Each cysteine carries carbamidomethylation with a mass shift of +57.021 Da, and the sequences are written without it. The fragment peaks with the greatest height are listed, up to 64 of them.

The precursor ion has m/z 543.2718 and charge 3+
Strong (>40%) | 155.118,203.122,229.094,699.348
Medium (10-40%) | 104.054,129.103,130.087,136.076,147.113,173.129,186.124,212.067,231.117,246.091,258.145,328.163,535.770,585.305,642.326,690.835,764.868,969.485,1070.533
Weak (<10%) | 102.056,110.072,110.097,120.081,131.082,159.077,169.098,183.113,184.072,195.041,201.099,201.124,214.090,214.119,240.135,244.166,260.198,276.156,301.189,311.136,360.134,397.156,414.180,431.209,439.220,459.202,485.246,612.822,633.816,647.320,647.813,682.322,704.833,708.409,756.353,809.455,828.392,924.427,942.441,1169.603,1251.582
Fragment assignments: 147.11 y1; 276.16 y2; 439.22 y3; 708.41 y5; 809.46 y6; 969.49 y7; 485.25 y7++; 1070.53 y8; 535.77 y8++; 1169.60 y9; 585.31 y9++; 642.33 y10++; 699.35 y11++; 764.87 y12++; 231.12 b2; 459.20 b4; 129.10 y1-H2O; 130.09 y1-NH3; 258.15 y2-H2O; 633.82 y10-NH3++; 690.84 y11-NH3++; 756.35 y12-NH3++; 203.12 a2; 431.21 a4; 173.13 internal VT-CO; 183.11 internal VT-H2O; 186.12 internal NV-CO; 201.10 internal NN-CO; 201.12 internal VT; 214.12 internal NV; 229.09 internal NN; 246.09 internal MN; 328.16 internal NNV; 360.13 internal MNN; 102.06 Imm-E; 104.05 Imm-M; 136.08 Imm-Y
Leading candidate: VMNNVTCTRIYEK (99%)
Chemical formula: C68H114N20O22S2
Calculated mass: 1626.7858 Da
Bonds covered: 11 of 12
Protein match: Fatty acid-binding protein 5 (FABP5, Q01469)
Position in protein: 121-133
Neutral mass: 1626.794 Da

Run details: Sample source (organism): Homo sapiens. Experimental condition: material: colorectal tissue, microdissected cells (FFPE); clinical group: cancer. Fragmented using HCD.